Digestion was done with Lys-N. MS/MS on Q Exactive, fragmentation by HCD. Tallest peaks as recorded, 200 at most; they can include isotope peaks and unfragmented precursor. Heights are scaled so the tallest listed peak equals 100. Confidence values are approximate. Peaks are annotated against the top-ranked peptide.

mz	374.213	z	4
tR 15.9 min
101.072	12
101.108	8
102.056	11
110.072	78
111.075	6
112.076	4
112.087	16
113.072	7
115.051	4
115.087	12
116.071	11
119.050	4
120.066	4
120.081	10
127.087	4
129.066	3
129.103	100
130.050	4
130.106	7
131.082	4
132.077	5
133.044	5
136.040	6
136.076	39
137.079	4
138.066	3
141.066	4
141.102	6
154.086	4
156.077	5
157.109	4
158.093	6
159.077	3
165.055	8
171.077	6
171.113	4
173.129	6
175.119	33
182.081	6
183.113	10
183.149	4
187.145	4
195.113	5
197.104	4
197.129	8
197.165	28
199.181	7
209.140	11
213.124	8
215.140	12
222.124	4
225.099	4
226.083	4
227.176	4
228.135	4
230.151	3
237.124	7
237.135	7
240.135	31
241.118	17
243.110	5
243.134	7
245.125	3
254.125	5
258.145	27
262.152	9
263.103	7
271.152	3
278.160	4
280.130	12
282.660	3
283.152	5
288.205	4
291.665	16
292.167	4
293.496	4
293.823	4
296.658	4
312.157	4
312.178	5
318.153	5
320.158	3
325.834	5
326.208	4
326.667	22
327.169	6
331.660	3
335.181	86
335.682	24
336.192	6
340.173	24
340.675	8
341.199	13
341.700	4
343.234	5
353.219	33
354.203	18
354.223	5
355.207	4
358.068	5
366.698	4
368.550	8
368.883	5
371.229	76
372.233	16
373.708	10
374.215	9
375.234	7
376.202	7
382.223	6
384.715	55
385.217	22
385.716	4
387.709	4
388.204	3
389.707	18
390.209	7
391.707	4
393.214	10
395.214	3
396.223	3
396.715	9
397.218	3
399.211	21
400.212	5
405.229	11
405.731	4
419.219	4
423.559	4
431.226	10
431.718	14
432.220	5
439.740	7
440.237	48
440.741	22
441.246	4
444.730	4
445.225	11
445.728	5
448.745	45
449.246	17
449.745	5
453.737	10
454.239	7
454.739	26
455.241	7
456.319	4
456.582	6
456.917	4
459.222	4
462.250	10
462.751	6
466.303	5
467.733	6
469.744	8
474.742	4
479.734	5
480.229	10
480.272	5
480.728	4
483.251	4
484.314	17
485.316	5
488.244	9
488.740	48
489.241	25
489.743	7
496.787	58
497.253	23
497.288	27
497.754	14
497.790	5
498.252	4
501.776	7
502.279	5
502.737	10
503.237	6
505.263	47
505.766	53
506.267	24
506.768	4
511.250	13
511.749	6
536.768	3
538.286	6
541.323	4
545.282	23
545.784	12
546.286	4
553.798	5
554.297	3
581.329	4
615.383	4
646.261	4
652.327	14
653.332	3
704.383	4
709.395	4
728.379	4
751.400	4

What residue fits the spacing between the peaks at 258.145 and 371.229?
Taking the difference yields 113.084, in agreement with leucine or isoleucine (L/I), residue mass 113.084.

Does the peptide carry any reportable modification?
Modifications to report: none.

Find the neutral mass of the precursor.
Take the m/z, subtract 1.00728, multiply what remains by 4, and you get 1492.823 Da.

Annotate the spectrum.
262.15: y2 +RS, 399.21: y3 +H, 278.16: y4++ +R, 335.18: y5++ +N, 384.72: y6++ +V, 448.75: y7++ +Q, 505.77: y8++ +N, 258.15: b2 +KE, 371.23: b3 +L, 484.31: b4 +L, 245.13: y2-NH3, 538.29: y4-NH3, 652.33: y5-NH3, 326.67: y5-NH3++, 751.40: y6-NH3, 376.20: y6-NH3++, 439.74: y7-H2O++, 497.25: y8-NH3++, 553.80: y9-NH3++, 240.14: b2-H2O, 241.12: b2-NH3, 353.22: b3-H2O, 354.20: b3-NH3, 466.30: b4-H2O, 581.33: b5-NH3, 709.40: b6-NH3, 101.11: a1, 230.15: a2, 343.23: a3, 456.32: a4, 374.22: prec++++, 199.18: internal LL-CO, 215.14: internal EL-CO, 227.18: internal LL, 228.14: internal LN, 243.11: internal NQ, 243.13: internal EL, 271.15: internal NR, 101.07: Imm-Q, 102.06: Imm-E, 110.07: Imm-H, 112.09: Imm-R-NH3, 111.08: Imm-H isotope, 327.17: y5-NH3++ isotope, 335.68: y5++ isotope, 354.22: b3-H2O isotope, 355.21: b3-NH3 isotope, 372.23: b3 isotope, 385.22: y6++ isotope, 385.72: y6++ 2nd isotope, 400.21: y3 isotope, 449.25: y7++ isotope, 449.75: y7++ 2nd isotope, 485.32: b4 isotope, 497.75: y8-NH3++ isotope, 498.25: y8-NH3++ 2nd isotope, 506.27: y8++ isotope, 506.77: y8++ 2nd isotope, 554.30: y9-NH3++ isotope, 653.33: y5-NH3 isotope

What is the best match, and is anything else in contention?
KELLNQVNRHRS - 99%

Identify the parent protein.
Golgi-associated plant pathogenesis-related protein 1 (BOX15_Mlig033836g1, A0A267EIY9), residues 269 to 280 (other genes whose proteins hold it: 3).

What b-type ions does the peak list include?
b2, b3 and b4.

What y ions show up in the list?
y2, y3, y4, y5, y6, y7 and y8.

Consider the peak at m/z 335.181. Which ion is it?
Assignment for m/z 335.181: y5++, i.e. the last 5 residues (NRHRS), charge 2+.